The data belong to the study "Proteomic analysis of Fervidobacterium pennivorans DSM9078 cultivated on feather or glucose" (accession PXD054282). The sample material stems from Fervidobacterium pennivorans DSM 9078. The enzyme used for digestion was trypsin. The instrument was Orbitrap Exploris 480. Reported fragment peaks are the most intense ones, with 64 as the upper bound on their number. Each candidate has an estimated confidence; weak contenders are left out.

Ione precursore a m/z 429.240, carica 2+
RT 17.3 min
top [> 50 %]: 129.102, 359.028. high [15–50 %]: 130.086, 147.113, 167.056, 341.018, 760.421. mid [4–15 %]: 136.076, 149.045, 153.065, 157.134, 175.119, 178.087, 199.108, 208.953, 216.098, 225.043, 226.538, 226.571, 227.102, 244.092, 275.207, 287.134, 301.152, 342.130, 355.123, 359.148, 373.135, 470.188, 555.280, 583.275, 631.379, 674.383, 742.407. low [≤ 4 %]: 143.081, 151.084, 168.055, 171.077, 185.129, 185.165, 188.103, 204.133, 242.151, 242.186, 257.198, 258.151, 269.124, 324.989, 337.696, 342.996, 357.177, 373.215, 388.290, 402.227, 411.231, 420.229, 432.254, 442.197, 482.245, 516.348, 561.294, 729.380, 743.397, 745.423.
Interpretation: PEDQLKK (0.99)
Modifications: none | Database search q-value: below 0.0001 | From protein: Fructose-1,6-bisphosphate aldolase, class II (Ferpe_0489, H9UAT4) | Cleavage: one end was not made by the enzyme
Annotated peaks: 129.102 [y1-18], 130.086 [y1-17], 147.113 [y1], 199.108 [a2], 227.102 [b2], 257.198 [y2-18], 275.207 [y2], 342.130 [b3], 355.123 [internal-EDQ-18], 357.177 [internal-DQL], 373.135 [internal-EDQ], 388.290 [y3], 442.197 [a4], 470.188 [b4], 516.348 [y4], 555.280 [a5], 583.275 [b5], 631.379 [y5], 742.407 [y6-18], 743.397 [y6-17], 760.421 [y6]